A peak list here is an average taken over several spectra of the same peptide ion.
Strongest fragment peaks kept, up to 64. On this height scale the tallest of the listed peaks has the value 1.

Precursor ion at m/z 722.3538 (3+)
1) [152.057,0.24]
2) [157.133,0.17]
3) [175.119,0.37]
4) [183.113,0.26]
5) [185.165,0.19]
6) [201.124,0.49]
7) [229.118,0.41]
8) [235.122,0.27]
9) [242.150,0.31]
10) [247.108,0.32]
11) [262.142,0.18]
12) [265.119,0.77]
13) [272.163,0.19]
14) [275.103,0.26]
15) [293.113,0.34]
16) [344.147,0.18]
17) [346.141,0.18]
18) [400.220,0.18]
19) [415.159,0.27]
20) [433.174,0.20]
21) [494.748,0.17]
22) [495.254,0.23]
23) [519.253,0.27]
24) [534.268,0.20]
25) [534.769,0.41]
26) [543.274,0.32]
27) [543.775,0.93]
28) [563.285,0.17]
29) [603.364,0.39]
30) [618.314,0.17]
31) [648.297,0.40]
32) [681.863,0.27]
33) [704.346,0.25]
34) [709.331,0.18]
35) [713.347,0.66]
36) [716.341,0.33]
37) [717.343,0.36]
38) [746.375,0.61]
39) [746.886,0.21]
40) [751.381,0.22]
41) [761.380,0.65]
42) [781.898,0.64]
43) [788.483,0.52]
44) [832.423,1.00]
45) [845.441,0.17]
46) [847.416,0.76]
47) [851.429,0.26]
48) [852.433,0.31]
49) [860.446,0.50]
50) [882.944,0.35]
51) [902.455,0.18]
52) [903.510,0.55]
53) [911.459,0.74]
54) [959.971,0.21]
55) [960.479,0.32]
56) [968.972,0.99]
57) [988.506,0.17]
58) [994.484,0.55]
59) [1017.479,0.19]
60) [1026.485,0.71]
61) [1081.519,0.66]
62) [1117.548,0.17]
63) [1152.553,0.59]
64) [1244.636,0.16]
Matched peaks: y1 175.12; y5 603.36; y7 788.48; y8 903.51; y12^2+ 681.86; y13^2+ 746.38; y14^2+ 781.90; y15^2+ 832.42; y16^2+ 882.94; y17^2+ 911.46; y18^2+ 968.97; y19^2+ 1026.49; b2 229.12; b3 344.15; y17-18^2+ 902.46; y18-18^2+ 959.97; y19-18^2+ 1017.48; a2 201.12; precursor-18^3+ 716.34; y13^2+ isotope 746.89; y18-18^2+ isotope 960.48
Putative peptide: LDDGTTAESTRN(+0.98)N(+0.98)GKPALFR (confidence 99%)
Formula: C90H145N27O35
Matched intensity: 40%
Bonds covered: 12 of 19
From protein: FKBP-type 16 kDa peptidyl-prolyl cis-trans isomerase (fkpB, P0AEM0)
Organism: Escherichia coli
Order not fixed by the main ion series: S9-N12, G14-K15, P16-F19

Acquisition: Sample: Escherichia coli. Fragmentation was carried out by HCD.